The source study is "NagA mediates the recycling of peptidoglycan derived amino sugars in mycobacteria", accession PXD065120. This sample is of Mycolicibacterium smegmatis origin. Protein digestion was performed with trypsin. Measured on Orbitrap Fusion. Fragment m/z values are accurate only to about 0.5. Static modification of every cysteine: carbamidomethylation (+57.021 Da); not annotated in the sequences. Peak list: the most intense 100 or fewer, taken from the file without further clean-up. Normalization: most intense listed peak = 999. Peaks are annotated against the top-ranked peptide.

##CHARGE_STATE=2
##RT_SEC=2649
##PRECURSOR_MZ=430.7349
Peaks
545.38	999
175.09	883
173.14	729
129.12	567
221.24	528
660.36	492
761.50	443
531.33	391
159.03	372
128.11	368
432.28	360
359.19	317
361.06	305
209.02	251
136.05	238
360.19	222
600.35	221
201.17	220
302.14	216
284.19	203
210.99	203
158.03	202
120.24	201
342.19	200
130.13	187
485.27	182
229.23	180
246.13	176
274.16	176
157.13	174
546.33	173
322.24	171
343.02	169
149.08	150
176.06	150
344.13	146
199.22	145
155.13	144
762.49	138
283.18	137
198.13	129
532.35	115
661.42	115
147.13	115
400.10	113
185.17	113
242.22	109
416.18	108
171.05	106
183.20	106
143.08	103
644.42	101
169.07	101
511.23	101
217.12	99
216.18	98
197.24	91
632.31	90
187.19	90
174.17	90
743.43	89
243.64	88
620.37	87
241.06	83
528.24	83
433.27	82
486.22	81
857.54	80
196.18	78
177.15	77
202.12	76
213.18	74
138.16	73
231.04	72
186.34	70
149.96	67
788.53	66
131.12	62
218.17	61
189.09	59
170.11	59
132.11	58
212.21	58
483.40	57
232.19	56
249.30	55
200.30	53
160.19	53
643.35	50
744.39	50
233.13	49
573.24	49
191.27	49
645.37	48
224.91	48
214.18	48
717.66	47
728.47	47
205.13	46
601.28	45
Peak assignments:
157.13	y1-H2O
159.03	immonium W
173.14	a2
175.09	y1
183.20	b2-H2O
201.17	b2
246.13	y2
359.19	y3
545.38	y4
546.33	y4 isotope
643.35	y5-NH3
660.36	y5
661.42	y5 isotope
743.43	y6-H2O
761.50	y6
762.49	y6 isotope
Candidates: {"VTDWLAR": "99%"}
PTMs: none
Molecular formula: C39H61N11O11
Theoretical neutral mass: 859.4552 Da
Mass error: +0.1 ppm
Share of listed intensity explained: 33%
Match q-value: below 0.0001
Protein: Exodeoxyribonuclease III protein XthA (xthA, I7F6R7)
Measured neutral mass: 859.455 Da
Order taken from the database: none